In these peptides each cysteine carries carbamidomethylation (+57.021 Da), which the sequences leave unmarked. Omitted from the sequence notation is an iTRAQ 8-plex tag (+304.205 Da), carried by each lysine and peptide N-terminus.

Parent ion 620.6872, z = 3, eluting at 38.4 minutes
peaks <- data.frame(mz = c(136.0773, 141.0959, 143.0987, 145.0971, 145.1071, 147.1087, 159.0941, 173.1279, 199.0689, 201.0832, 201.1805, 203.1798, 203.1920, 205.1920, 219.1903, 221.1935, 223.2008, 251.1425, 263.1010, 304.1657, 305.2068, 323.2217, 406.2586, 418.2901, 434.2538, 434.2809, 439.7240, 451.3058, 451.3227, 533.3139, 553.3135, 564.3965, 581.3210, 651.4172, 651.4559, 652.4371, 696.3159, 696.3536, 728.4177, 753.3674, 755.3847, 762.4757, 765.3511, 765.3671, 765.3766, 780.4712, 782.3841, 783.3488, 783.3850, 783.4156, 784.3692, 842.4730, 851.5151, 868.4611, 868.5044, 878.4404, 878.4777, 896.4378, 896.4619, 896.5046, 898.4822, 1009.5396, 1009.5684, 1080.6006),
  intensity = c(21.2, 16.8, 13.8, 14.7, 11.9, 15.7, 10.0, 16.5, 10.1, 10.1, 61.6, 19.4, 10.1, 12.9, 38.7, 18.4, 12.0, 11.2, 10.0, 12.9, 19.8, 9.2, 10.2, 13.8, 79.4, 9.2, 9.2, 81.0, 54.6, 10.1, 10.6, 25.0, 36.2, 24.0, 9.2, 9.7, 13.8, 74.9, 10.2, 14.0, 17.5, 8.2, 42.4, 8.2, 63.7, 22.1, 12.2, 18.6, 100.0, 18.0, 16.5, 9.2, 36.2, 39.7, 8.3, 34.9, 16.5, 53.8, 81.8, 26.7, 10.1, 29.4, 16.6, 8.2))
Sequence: EFDSLLAESLK (prob. 0.99)
Modified residues: only the fixed ones
Precursor error: -5.6 ppm
Intensity explained: 44%
Backbone bonds with an ion: 9 of 10
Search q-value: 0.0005
Observed mass: 1859.040 Da
Order not shown by the fragments: E8-S9
Peak labels: internal FD (263.1010); a1 (406.2586); b1 (434.2538); y1 (451.3227); y2 (564.3965); b2 (581.3210); b3 (696.3536); a4 (755.3847); y4-H2O (762.4757); b4-H2O (765.3766); y4 (780.4712); b4 (783.3850); y5 (851.5151); b5-H2O (878.4404); b5 (896.4619); b6 (1009.5396); b7 (1080.6006)

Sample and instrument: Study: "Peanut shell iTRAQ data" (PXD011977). Biological source: Arachis hypogaea. Recorded for this sample: run type: fraction series; material: shell; extract: high-pH reversed-phase peptide fraction; itraq channels: mixed treatment conditions. The enzyme used for digestion was trypsin. Instrument of acquisition: TripleTOF 5600.